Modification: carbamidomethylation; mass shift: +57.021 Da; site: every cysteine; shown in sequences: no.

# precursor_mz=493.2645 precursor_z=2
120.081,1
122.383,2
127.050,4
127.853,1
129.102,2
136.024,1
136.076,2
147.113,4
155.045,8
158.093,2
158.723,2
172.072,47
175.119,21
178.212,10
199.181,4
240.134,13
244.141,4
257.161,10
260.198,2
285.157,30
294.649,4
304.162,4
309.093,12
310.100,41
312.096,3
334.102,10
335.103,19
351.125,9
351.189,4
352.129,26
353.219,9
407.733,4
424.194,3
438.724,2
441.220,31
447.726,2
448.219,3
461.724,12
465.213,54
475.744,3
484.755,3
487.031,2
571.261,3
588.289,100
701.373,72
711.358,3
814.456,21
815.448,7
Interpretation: GNLLFHER
Assignment confidence: very strong
Not ruled out: -
Modifications: none
Calculated mass: 984.5141 Da
Precursor error: +0.3 ppm
Intensity explained: 58%
Marked peaks:
- y1, 175.119
- y2, 304.162
- y3, 441.220
- y4, 588.289
- y4++, 294.649
- y5, 701.373
- y5++, 351.189
- y6, 814.456
- y6++, 407.733
- b2, 172.072
- b3, 285.157
- y1-NH3, 158.093
- y3-NH3, 424.194
- y4-NH3, 571.261
- b2-NH3, 155.045
- a3, 257.161
- precursor-NH3++, 484.755
- immonium F, 120.081

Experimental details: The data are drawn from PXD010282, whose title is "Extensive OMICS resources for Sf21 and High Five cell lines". The study covers Spodoptera frugiperda and Trichoplusia ni. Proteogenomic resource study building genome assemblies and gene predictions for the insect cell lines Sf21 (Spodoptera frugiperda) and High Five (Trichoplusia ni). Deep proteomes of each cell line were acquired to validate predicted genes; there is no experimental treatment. Recorded for this sample: strain: High Five; material: cells; extract: tryptic peptides, high pH reversed-phase prefractionated; method: MaxQuant Andromeda peak list, HCD FTMS. Proteins were cut into peptides with trypsin. The peak lists were processed by MaxQuant, which moves fragments of known charge to their 1+ m/z.